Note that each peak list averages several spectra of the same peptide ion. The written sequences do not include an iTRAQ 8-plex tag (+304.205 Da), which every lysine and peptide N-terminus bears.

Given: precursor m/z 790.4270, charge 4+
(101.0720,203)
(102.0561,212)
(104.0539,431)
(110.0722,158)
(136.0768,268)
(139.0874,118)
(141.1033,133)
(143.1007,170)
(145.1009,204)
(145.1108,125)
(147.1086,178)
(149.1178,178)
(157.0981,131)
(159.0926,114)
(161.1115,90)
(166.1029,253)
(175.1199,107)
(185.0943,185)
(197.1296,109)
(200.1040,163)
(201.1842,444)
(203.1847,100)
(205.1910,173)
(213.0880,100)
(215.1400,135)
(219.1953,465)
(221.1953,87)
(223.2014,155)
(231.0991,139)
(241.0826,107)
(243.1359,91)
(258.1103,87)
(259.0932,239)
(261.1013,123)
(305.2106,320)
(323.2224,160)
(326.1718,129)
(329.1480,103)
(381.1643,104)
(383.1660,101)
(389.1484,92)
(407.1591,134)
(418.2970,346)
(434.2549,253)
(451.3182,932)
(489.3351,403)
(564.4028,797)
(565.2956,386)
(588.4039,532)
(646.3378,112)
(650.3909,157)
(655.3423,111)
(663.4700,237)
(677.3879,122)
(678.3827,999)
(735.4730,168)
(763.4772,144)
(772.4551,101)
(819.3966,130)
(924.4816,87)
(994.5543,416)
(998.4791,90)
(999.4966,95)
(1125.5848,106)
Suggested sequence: IAVFGSDMTTEIAQELENNQVLK
Confidence in the match: strong, 90%
PTMs: only the fixed ones
Chemical formula: C124[13C]14H228N34[15N]2O45S
Explained intensity: 39%
Bond coverage: 9 of 22
Residues the ladder does not order: G5-D7, T9-Q20
Interpreted peaks:
451.3182,y1
564.4028,y2
663.4700,y3
418.2970,b1
489.3351,b2
588.4039,b3
735.4730,b4
994.5543,b7
1125.5848,b8
329.1480,internal AQE
407.1591,internal FGSD
101.0720,imm. Q
102.0561,imm. E
104.0539,imm. M
305.2106,intact tag

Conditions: The analysed material came from Escherichia coli. MS/MS fragmentation: HCD.